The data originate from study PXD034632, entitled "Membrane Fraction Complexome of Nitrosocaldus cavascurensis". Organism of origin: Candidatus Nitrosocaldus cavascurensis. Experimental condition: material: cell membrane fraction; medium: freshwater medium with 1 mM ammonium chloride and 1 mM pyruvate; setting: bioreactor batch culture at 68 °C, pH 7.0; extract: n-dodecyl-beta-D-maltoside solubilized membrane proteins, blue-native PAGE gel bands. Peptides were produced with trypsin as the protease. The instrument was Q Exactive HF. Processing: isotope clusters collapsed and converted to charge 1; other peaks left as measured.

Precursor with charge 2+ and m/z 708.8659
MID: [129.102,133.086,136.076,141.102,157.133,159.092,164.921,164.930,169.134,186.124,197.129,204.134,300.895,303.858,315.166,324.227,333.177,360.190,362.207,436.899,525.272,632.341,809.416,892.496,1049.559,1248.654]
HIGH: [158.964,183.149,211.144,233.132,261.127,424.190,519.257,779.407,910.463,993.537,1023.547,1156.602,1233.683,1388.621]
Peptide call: M(+15.99)LYTIFIWEGK [99%]
Monoisotopic mass: 1415.7159 Da | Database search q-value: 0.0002 | Protein match: A-type ATP synthase subunit I (NCAV_0070, A0A2K5ANQ4) | Location: 689-699 | Organism: Candidatus Nitrosocaldus | Observed mass: 1415.717 Da
Identified fragments: 233.13 a2; 519.26 y4; 261.13 b2; 779.41 y6; 1156.60 y9; 993.54 y8; 424.19 b3; 632.34 y5; 204.13 y2; 360.19 b3-CH4SO; 136.08 imm(Y); 892.50 y7; 333.18 y3; 315.17 y3-H2O; 129.10 y1-H2O; 362.21 int(TIF); 197.13 b2-CH4SO; 159.09 imm(W); 186.12 y2-H2O; 525.27 int(YTIF)